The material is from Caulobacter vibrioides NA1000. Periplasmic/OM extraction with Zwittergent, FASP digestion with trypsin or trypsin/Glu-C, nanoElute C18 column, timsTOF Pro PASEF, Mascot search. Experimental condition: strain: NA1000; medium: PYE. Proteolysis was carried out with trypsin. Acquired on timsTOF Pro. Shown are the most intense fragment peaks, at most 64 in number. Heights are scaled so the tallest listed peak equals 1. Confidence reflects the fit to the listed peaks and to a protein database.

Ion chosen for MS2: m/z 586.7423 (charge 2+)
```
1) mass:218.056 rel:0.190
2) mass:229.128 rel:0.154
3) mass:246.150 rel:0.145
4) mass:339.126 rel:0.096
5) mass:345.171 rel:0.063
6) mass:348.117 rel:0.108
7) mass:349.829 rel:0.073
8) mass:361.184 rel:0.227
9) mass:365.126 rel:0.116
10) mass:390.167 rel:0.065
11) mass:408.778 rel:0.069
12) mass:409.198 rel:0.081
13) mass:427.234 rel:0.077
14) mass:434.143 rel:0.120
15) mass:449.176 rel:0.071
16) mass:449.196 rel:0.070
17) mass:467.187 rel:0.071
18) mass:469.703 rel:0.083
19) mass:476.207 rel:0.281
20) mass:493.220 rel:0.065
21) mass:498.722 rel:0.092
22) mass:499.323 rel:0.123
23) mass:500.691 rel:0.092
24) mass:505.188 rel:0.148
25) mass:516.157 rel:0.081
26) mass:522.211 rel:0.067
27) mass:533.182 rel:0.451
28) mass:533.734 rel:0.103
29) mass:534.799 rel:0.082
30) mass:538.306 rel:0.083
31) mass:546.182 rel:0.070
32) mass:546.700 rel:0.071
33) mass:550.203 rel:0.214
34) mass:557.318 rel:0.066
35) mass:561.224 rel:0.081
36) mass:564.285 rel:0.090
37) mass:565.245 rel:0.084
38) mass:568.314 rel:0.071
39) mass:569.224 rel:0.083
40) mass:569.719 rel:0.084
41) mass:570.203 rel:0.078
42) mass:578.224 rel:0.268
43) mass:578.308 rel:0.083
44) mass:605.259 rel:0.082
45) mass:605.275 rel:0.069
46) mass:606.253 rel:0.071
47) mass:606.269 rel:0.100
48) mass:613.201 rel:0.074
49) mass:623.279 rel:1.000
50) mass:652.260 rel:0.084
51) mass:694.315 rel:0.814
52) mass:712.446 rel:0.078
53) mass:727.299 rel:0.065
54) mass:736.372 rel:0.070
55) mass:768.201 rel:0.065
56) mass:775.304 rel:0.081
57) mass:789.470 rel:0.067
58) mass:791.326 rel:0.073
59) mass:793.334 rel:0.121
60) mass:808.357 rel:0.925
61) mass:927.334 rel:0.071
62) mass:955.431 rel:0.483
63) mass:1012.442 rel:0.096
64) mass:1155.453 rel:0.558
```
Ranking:
#1 C(cam)GFNAFDDAR 0.99
Theoretical neutral mass: 1171.4717 Da
Mass error: -1.4 ppm
Backbone bonds with an ion: 8 of 9
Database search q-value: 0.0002
Protein's organism: Caulobacter vibrioides
Measured neutral mass: 1171.470 Da
Cleavage: one end was not made by the enzyme
Stretches of unproven order: A9-R10
Fragment ions: b2 = 218.056, y2-NH3 = 229.128, y3 = 361.184, b3 = 365.126, y8-NH3^2 = 469.703, y4 = 476.207, a5 = 522.211, b5-NH3 = 533.182, b5 = 550.203, p-NH3^2 = 578.224, y5-H2O = 605.275, y5-NH3 = 606.253, y5 = 623.279, y6 = 694.315, y7-NH3 = 791.326, y7 = 808.357, b8 = 927.334, y8 = 955.431, y9 = 1012.442